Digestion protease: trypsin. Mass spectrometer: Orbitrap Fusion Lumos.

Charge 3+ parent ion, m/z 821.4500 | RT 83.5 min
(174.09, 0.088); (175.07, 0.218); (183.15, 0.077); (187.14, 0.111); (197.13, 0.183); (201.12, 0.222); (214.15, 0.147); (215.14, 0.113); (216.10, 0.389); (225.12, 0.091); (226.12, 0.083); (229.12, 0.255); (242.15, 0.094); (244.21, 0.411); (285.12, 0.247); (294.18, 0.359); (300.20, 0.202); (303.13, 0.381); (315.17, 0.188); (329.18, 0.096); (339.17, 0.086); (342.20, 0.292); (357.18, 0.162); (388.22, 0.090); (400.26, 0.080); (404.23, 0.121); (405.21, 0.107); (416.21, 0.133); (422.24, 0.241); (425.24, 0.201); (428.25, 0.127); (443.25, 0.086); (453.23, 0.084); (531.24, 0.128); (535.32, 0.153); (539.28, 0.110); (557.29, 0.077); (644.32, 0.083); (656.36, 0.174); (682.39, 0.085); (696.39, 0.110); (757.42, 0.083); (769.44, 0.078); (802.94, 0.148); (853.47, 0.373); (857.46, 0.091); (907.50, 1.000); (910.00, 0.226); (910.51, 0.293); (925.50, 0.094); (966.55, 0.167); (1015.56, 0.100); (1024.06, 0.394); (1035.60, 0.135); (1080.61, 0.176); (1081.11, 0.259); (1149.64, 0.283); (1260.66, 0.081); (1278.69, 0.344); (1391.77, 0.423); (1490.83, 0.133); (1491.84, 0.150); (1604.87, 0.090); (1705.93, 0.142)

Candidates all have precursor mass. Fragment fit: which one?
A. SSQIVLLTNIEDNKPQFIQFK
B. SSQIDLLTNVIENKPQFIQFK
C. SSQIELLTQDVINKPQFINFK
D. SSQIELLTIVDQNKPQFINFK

Candidate B.

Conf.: 0.99
Identified fragments: y7 (907.50); y11 (1391.77); y17++ (1024.06); internal-SQ (216.10); b3 (303.13); y14++ (853.47); y2 (294.18); y10 (1278.69); y15++ 13C (910.51); internal-IDL (342.20); y9 (1149.64); y18++ 13C (1081.11); internal-ID (229.12); b3-H2O (285.12); y3 (422.24); y15++ (910.00); internal-ID-CO (201.12); b2 (175.07); internal-TNV (315.17); internal-LT-H2O (197.13); y18++ (1080.61); y16++ (966.55); internal-QID (357.18); y4 (535.32); y12 13C (1491.84); y13++ (802.94); internal-QI-CO (214.15); y14 (1705.93); y8 (1035.60); b4 (416.21); y12 (1490.83); b5 (531.24); internal-LTNV (428.25); y3-H2O (404.23); internal-LT (215.14); internal-LT-CO (187.14); y11++ (696.39); y3-NH3 (405.21); y17-NH3++ (1015.56); internal-SQI (329.18); internal-QI (242.15); y13 (1604.87); a4 (388.22); internal-DLLT (443.25); y5 (682.39); internal-PQ (226.12); b6 (644.32)